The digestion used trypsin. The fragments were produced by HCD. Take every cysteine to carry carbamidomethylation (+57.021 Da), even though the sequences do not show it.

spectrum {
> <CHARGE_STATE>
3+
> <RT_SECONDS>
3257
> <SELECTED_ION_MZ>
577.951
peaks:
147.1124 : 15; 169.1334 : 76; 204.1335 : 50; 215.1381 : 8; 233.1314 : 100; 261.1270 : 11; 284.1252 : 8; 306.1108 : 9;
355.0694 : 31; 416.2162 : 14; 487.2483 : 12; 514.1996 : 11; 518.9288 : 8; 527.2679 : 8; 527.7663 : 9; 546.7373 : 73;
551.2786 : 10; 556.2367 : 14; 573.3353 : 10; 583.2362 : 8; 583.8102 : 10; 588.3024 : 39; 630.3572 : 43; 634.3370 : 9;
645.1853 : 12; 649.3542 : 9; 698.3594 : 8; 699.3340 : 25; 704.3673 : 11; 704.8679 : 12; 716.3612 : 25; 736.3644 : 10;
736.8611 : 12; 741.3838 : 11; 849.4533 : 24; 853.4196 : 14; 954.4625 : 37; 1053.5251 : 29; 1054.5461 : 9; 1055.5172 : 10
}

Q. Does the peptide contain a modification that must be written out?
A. Yes, this peptide has oxidation on M1 and oxidation on M4.

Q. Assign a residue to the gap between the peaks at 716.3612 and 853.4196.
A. Observed 137.0584, residue mass 137.0589, matched to histidine (H).

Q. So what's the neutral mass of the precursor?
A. M = (m/z − 1.00728) × 3 = 1730.831 Da.

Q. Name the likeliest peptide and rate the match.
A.
- M[+15.9949]IGM[+15.9949]TLVTHQTGPEGK, very high

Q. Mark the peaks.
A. 233.1314 [a2]; 204.1335 [y2]; 588.3024 [y6]; 954.4625 [y9]; 1053.5251 [y10]; 699.3340 [y7-NH3]; 716.3612 [y7]; 147.1124 [y1]; 853.4196 [y8]; 736.8611 [y14²⁺ 13C]; 487.2483 [y5]; 704.8679 [y14-CH4SO²⁺ 13C]; 704.3673 [y14-CH4SO²⁺]; 261.1270 [b2]; 583.8102 [y11²⁺]; 736.3644 [y14²⁺]; 306.1108 [internal GM[+15.9949]T]; 634.3370 [y12²⁺]; 527.7663 [y10²⁺ 13C]; 527.2679 [y10²⁺]; 284.1252 [internal GPE]; 215.1381 [internal TL]

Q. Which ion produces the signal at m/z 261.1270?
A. The ion observed at m/z 261.1270 is b2. It represents the first 2 residues (MI), charge 1+.

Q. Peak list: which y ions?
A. y1, y2, y5, y6, y7, y8, y9, y10, y11, y12 and y14.

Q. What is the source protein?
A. Succinate--CoA ligase [ADP-forming] subunit beta (sucC, Q6MGW1, Bdellovibrio bacteriovorus), residues 76 to 91.

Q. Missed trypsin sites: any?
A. Zero.